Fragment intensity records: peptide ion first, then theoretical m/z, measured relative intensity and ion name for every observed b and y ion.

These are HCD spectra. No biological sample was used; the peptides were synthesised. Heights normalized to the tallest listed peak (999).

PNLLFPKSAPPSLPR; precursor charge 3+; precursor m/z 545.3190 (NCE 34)
<pre>
• 175.119	51 (y1)
• 212.103	665 (b2)
• 272.172	74 (y2)
• 285.174	162 (y5 2+)
• 325.187	461 (b3)
• 333.700	735 (y6 2+)
• 385.256	34 (y3)
• 438.271	181 (b4)
• 449.263	21 (b8 2+)
• 472.288	124 (y4)
• 476.782	110 (y9 2+)
• 484.782	10 (b9 2+)
• 525.309	394 (y10 2+)
• 569.341	888 (y5)
• 585.340	166 (b5)
• 598.843	228 (y11 2+)
• 655.385	84 (y12 2+)
• 666.393	999 (y6)
• 682.392	29 (b6)
• 711.927	137 (y13 2+)
• 737.430	227 (y7)
• 768.948	202 (y14 2+)
• 810.487	13 (b7)
• 824.462	593 (y8)
• 897.519	14 (b8)
• 952.557	102 (y9)
• 968.556	55 (b9)
• 1049.610	280 (y10)
• 1196.679	44 (y11)
• 1309.763	10 (y12)
</pre>

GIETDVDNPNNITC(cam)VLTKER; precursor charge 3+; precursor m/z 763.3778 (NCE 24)
<pre>
• 171.113	662 (b2)
• 175.119	46 (y1)
• 300.155	284 (b3)
• 304.162	36 (y2)
• 323.698	9 (y5 2+)
• 401.203	133 (b4)
• 432.257	25 (y3)
• 453.247	16 (y7 2+)
• 503.771	43 (y8 2+)
• 516.230	111 (b5)
• 533.304	53 (y4)
• 560.313	16 (y9 2+)
• 615.298	144 (b6)
• 617.335	31 (y10 2+)
• 646.388	54 (y5)
• 674.356	43 (y11 2+)
• 722.882	915 (y12 2+)
• 730.325	26 (b7)
• 779.904	554 (y13 2+)
• 837.417	999 (y14 2+)
• 844.368	24 (b8)
• 886.952	518 (y15 2+)
• 905.487	38 (y7)
• 944.465	590 (y16 2+)
• 994.989	867 (y17 2+)
• 1006.535	93 (y8)
• 1059.510	592 (y18 2+)
• 1119.619	21 (y9)
• 1233.662	17 (y10)
• 1444.758	35 (y12)
</pre>

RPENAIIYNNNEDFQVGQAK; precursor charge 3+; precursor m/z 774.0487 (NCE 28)
<pre>
• 147.113	214 (y1)
• 218.150	178 (y2)
• 341.188	66 (b6 2+)
• 403.230	597 (y4)
• 502.298	295 (y5)
• 568.273	340 (y10 2+)
• 568.284	340 (b5)
• 593.304	182 (b10 2+)
• 630.357	211 (y6)
• 681.368	718 (b6)
• 763.847	76 (y13 2+)
• 777.425	280 (y7)
• 794.452	999 (b7)
• 892.452	552 (y8)
• 957.515	377 (b8)
• 959.458	85 (b16 2+)
• 1021.495	272 (y9)
• 1071.558	209 (b9)
• 1135.538	161 (y10)
• 1363.624	83 (y12)
</pre>

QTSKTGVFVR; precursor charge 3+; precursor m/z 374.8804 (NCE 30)
<pre>
• 175.119	400 (y1)
• 211.132	69 (y3 2+)
• 274.187	328 (y2)
• 403.748	36 (y7 2+)
• 421.256	999 (y3)
• 447.264	25 (y8 2+)
• 497.788	12 (y9 2+)
• 520.324	140 (y4)
• 577.346	403 (y5)
• 678.393	339 (y6)
• 806.488	21 (y7)
</pre>

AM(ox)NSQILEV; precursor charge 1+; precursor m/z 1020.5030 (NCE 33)
<pre>
• 219.080	999 (b2)
• 333.123	752 (b3)
• 420.155	892 (b4)
• 548.213	772 (b5)
• 661.297	561 (b6)
• 903.424	82 (b8)
</pre>

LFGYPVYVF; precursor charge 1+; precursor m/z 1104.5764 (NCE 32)
<pre>
• 166.086	47 (y1)
• 261.160	735 (b2)
• 265.155	150 (y2)
• 318.181	999 (b3)
• 428.218	134 (y3)
• 481.245	99 (b4)
• 578.297	97 (b5)
• 624.339	312 (y5)
• 677.366	170 (b6)
• 840.429	40 (b7)
</pre>

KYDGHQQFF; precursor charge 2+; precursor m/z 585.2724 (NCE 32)
<pre>
• 166.086	585 (y1)
• 313.155	515 (y2)
• 365.169	543 (b6 2+)
• 407.193	175 (b3)
• 429.199	999 (b7 2+)
• 502.733	286 (b8 2+)
• 601.273	655 (b5)
• 729.331	731 (b6)
• 857.390	407 (b7)
• 878.379	176 (y7)
• 1041.443	172 (y8)
</pre>